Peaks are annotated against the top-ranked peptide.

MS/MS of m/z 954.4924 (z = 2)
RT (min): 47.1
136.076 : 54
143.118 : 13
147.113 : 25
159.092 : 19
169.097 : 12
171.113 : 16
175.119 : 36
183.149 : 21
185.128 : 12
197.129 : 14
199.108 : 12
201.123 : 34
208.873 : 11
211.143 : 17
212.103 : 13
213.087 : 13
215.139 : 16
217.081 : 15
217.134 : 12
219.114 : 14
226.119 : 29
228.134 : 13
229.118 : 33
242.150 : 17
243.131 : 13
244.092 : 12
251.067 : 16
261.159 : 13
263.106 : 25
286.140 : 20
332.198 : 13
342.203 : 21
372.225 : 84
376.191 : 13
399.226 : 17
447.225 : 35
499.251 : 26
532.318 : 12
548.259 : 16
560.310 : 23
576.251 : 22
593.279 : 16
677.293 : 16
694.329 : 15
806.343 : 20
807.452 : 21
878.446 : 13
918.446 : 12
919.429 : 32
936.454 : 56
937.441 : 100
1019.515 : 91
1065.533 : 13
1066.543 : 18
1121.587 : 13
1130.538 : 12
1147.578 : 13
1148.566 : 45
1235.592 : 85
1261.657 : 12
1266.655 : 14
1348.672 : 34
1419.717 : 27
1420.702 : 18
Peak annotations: 175.119 = y1 | 1019.515 = y8 | 1148.566 = y9 | 1235.592 = y10 | 1348.672 = y11 | 1419.717 = y12 | 229.118 = b2 | 342.203 = b3 | 560.310 = b5 | 1130.538 = y9-H2O | 201.123 = a2 | 532.318 = a5 | 332.198 = internal IFA | 447.225 = internal DIFA | 136.076 = imm(Y)
Proposed sequence: LDIFAISEPDENLLYR (confidence 0.99)
PTMs: none; Formula: C87H134N20O28; Theoretical neutral mass: 1906.9676 Da; Precursor error: +1.4 ppm; Backbone bonds with an ion: 8 of 15; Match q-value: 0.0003; Neutral mass: 1906.970 Da; Residues whose order the peaks leave open: L1-D2, P9-Y15

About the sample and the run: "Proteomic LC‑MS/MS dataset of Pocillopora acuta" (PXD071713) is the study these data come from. Origin (species): Pocillopora acuta. Recorded for this sample: material: whole larvae (pool of 10); time: stage 4 settler. Enzymatic digestion was performed using trypsin. The mass spectrometer used was Q Exactive HF, with HCD as the fragmentation method.